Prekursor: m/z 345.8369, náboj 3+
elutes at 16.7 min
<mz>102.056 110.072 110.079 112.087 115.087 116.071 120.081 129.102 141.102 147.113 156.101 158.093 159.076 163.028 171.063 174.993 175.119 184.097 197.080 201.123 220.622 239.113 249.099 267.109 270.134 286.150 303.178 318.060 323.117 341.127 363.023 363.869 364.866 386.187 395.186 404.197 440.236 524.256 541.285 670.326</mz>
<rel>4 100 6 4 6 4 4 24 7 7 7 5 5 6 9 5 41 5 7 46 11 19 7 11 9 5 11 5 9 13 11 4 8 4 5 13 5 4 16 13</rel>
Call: DIHETHQR (prob. 99%)
Elemental formula: C42H66N16O15
Mass error: -0.5 ppm
Backbone bonds with an ion: 6 of 7
Order taken from the database: D1-I2
Ions assigned: y1+ (175.119), y2+ (303.178), y3+ (440.236), y3++ (220.622), y4+ (541.285), y5+ (670.326), y6++ (404.197), y1-NH3+ (158.093), y2-NH3+ (286.150), y4-NH3+ (524.256), a2+ (201.123), int(TH) (239.113), int(HE-H2O) (249.099), int(HE) (267.109), immonium E (102.056), immonium H (110.072), immonium R-NH3 (112.087)

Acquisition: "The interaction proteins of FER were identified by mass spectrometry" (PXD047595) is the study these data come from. Sample: Arabidopsis thaliana. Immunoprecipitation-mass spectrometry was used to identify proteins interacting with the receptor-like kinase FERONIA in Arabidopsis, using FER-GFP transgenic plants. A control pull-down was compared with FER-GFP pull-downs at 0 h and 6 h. Sample details: genotype: FER-GFP transgenic; treatment: FER-GFP pull-down. Digestion enzyme: trypsin. MS instrument: Q Exactive Plus | fragmentation: HCD.